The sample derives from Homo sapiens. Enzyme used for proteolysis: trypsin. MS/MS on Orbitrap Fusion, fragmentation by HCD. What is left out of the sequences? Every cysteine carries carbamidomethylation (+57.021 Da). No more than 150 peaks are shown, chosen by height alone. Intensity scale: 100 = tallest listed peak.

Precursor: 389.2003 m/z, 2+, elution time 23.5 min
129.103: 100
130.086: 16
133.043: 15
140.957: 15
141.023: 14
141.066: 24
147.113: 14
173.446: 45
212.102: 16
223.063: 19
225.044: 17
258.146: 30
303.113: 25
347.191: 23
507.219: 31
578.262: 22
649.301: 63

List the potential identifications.
KAACAEK [secure]

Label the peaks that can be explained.
y1-H2O = 129.103, y1-NH3 = 130.086, imm(C(cam)) = 133.043, y1 = 147.113, y2-H2O = 258.146, internal AAC = 303.113, y3 = 347.191, y4 = 507.219, y5 = 578.262, y6 = 649.301

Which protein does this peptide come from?
Protein PRRC2C (PRRC2C, Q9Y520), residues 478 to 484.